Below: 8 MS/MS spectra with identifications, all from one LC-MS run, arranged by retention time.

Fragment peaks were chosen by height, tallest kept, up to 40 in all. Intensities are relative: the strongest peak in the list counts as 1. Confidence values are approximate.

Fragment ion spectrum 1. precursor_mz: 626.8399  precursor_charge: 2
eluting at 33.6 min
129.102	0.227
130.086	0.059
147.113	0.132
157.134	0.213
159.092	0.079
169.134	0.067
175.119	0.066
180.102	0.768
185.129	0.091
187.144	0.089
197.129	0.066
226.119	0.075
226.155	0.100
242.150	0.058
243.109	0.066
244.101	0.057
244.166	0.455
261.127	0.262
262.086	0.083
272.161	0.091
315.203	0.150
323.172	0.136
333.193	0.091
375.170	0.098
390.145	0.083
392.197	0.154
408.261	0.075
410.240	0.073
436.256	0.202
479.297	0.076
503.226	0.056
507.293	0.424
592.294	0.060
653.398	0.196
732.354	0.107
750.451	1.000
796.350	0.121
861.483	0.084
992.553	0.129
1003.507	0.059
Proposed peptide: LM[Oxidation]NQPPQIAPK (prob. 99%)
Chemical formula: C55H93N15O16S | Share of listed intensity explained: 70% | Order not shown by the fragments: L1-M2, P6-I8
Annotation:
y1 147.113
y2 244.166
y3 315.203
y6 653.398
y7 750.451
y9 992.553
b2 261.127
b3 375.170
b4 503.226
y1-H2O 129.102
y1-NH3 130.086
y2-H2O 226.155
y8-NH3 861.483
b2-CH4SO 197.129
internal-IA-CO 157.134
internal-IA 185.129
internal-QP 226.119
internal-QI 242.150
internal-NQ 243.109
internal-M[Oxidation]N 262.086
internal-QPP 323.172
internal-M[Oxidation]NQ 390.145
internal-PQIA 410.240
internal-PPQI 436.256
internal-PPQIA 507.293

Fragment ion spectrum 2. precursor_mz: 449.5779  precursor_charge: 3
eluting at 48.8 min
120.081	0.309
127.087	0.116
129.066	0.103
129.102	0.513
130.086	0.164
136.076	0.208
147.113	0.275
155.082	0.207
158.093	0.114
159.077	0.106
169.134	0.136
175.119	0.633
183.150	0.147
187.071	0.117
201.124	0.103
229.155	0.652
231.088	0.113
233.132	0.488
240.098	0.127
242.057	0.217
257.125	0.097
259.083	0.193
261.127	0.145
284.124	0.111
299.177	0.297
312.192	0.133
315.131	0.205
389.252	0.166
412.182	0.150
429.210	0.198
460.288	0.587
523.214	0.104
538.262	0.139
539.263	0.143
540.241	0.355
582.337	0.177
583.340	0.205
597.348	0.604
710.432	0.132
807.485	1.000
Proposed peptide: PGEQQPLHALTR (prob. 99%)
Chemical formula: C58H95N19O18 | Share of listed intensity explained: 51% | Order not shown by the fragments: P1-G2, L10-T11
Annotation:
y1 175.119
y3 389.252
y4 460.288
y5 597.348
y5++ 299.177
y6 710.432
y7 807.485
b2 155.082
b3 284.124
b4 412.182
b5 540.241
y1-NH3 158.093
b5-NH3 523.214
a2 127.087
internal-GE-CO 159.077
internal-GE 187.071
internal-QQ 257.125
internal-GEQ 315.131

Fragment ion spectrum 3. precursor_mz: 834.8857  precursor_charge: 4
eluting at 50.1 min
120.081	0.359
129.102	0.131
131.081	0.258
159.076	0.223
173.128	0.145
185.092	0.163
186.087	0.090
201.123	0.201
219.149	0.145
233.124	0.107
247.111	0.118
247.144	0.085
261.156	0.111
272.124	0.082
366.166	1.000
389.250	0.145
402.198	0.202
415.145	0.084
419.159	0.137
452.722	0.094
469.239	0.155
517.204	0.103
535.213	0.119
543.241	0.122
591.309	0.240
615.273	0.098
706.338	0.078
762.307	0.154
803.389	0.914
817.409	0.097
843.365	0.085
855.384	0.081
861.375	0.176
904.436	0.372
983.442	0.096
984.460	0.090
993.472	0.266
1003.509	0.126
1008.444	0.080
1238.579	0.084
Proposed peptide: SAGQGDVM[Oxidation]VFVEDPEGNKEEAQVTPDSDKNK (prob. 90%)
Chemical formula: C138H218N38O56S | Share of listed intensity explained: 74% | Order not shown by the fragments: S1-A2, G3-V7, V11-D13, P14-Q22, S27-D28, N30-K31
Annotation:
y2 261.156
y2++ 131.081
y3 389.250
y5 591.309
y6 706.338
y7 803.389
y7++ 402.198
y8 904.436
y8++ 452.722
y9 1003.509
y18++ 993.472
y22++ 1238.579
b2 159.076
b7 615.273
b8 762.307
b9 861.375
b10 1008.444
y1-H2O 129.102
y18-H2O++ 984.460
b9-H2O 843.365
internal-VT-CO 173.128
internal-GQ 186.087
internal-VT 201.123
internal-VF-CO 219.149
internal-VM[Oxidation] 247.111
internal-VF 247.144
internal-GDV 272.124
internal-PDSD 415.145
internal-GDVM[Oxidation] 419.159
internal-PDSDK 543.241
immonium F 120.081

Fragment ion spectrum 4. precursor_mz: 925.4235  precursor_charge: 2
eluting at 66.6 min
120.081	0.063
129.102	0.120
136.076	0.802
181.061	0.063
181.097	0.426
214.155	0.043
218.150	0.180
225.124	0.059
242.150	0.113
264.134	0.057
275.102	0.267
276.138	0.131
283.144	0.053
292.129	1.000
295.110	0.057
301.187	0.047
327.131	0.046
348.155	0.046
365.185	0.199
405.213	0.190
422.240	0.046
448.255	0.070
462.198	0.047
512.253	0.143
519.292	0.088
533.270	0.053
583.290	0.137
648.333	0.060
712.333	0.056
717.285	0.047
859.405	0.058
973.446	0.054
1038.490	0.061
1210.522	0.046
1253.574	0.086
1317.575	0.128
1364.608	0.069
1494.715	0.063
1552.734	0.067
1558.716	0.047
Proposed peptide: YQLQSQENFEAFM[Oxidation]KA (prob. 99%)
Chemical formula: C82H120N20O27S | Share of listed intensity explained: 81% | Order not shown by the fragments: Y1-Q2, S5-E7, K14-A15
Annotation:
y2 218.150
y3 365.185
y4 512.253
y5 583.290
y6 712.333
y7 859.405
y8 973.446
y11 1317.575
y13 1558.716
b2 292.129
b3 405.213
b4 533.270
y3-CH4SO 301.187
y3-NH3 348.155
y4-CH4SO 448.255
y5-CH4SO 519.292
y6-CH4SO 648.333
y9-CH4SO 1038.490
y11-CH4SO 1253.574
y13-CH4SO 1494.715
b2-NH3 275.102
a2 264.134
internal-QL-CO 214.155
internal-QL 242.150
internal-M[Oxidation]K 276.138
internal-FM[Oxidation] 295.110
internal-NFEA 462.198
immonium F 120.081
immonium Y 136.076

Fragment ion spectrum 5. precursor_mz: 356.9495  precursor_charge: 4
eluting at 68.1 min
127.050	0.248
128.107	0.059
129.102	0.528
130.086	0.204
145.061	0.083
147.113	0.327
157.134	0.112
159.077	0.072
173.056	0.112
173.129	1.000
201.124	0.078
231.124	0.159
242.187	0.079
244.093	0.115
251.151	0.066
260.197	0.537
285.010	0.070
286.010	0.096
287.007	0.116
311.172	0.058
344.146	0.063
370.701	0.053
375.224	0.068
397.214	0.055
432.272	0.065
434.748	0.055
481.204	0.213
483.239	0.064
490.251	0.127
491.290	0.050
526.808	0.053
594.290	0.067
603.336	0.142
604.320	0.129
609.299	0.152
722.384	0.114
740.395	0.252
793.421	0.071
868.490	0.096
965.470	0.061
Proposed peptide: SLGDAIKHLDDLK (prob. 99%)
Chemical formula: C62H105N17O21 | Share of listed intensity explained: 75% | Order not shown by the fragments: S1-L2, G3-D4
Annotation:
y1 147.113
y2 260.197
y3 375.224
y4 490.251
y5 603.336
y6 740.395
y6++ 370.701
y7 868.490
y7++ 434.748
y8++ 491.290
y9++ 526.808
b2 201.124
y1-H2O 129.102
y1-NH3 130.086
y2-H2O 242.187
y6-H2O 722.384
y11-NH3++ 604.320
a2 173.129
internal-GD-CO 145.061
internal-GD 173.056
internal-GDA 244.093
internal-HL 251.151
internal-LDD 344.146
internal-HLDD 481.204

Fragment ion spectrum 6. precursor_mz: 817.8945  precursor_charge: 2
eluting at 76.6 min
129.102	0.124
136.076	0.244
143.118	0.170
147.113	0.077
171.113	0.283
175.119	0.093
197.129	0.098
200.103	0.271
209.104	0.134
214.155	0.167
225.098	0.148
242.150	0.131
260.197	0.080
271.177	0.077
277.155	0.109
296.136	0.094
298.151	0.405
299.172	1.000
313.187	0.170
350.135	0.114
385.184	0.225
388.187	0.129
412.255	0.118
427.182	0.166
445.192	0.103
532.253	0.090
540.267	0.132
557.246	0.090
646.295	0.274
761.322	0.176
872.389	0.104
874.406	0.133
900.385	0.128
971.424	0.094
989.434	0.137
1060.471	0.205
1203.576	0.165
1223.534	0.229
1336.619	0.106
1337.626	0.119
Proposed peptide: VAQLYADLDGGFSHAA (prob. 99%)
Chemical formula: C73H107N19O24 | Share of listed intensity explained: 78% | Order not shown by the fragments: V1-A2, H14-A16
Annotation:
y3 298.151
y4 385.184
y5 532.253
y7 646.295
y8 761.322
y9 874.406
y10 989.434
y11 1060.471
y12 1223.534
y13 1336.619
b2 171.113
b3 299.172
b4 412.255
y10-H2O 971.424
a2 143.118
a3 271.177
internal-AQ 200.103
internal-HA 209.104
internal-QL-CO 214.155
internal-SH 225.098
internal-QL 242.150
internal-LY 277.155
internal-SHA 296.136
internal-AQL 313.187
internal-YAD 350.135
immonium Y 136.076
y13 isotope 1337.626

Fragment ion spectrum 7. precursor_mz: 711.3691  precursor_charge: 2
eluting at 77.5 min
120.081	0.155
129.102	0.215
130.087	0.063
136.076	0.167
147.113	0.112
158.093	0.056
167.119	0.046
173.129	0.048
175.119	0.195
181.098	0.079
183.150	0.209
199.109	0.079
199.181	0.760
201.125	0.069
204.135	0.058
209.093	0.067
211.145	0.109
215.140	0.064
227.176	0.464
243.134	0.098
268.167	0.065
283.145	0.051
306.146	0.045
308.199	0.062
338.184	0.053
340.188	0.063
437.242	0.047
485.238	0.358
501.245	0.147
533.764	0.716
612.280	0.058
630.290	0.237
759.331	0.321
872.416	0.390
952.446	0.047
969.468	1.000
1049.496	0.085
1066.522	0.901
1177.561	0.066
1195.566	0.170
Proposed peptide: LLEPPLEEYYR (prob. 99%)
Chemical formula: C67H100N14O20 | Share of listed intensity explained: 86% | Order not shown by the fragments: none
Annotation:
y1 175.119
y2 338.184
y3 501.245
y4 630.290
y5 759.331
y6 872.416
y7 969.468
y7++ 485.238
y8 1066.522
y8++ 533.764
y9 1195.566
b2 227.176
y1-NH3 158.093
y4-H2O 612.280
y7-NH3 952.446
y8-NH3 1049.496
y9-H2O 1177.561
a2 199.181
internal-PL-CO 183.150
internal-PL 211.145
internal-LE-CO 215.140
internal-LE 243.134
internal-PPL 308.199
internal-LEP 340.188
internal-LEPP 437.242
immonium Y 136.076

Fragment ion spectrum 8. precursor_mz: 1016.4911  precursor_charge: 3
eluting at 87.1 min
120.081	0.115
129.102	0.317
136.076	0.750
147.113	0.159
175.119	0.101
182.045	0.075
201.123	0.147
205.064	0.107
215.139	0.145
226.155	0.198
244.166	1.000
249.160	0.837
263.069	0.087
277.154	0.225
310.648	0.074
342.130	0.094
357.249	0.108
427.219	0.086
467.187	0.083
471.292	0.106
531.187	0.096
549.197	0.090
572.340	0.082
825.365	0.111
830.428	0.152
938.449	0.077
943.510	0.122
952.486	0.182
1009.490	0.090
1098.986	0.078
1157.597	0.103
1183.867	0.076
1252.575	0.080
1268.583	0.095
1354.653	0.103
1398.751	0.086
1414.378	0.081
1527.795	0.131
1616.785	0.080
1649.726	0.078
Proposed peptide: YLSDM[Oxidation]GAALTGAESHELQDVLEETNIPK (prob. 90%)
Chemical formula: C130H207N33O49S | Share of listed intensity explained: 74% | Order not shown by the fragments: Y1-L2, S3-H15, L17-Q18, D19-V20
Annotation:
y1 147.113
y2 244.166
y3 357.249
y4 471.292
y5 572.340
y7 830.428
y8 943.510
y10 1157.597
y12 1398.751
y13 1527.795
b2 277.154
b16 1649.726
b16++ 825.365
y1-H2O 129.102
y2-H2O 226.155
a2 249.160
internal-LS 201.123
internal-M[Oxidation]G 205.064
internal-LT 215.139
internal-DM[Oxidation] 263.069
immonium Y 136.076

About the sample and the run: Organism: Homo sapiens. Which fragmentation method? HCD.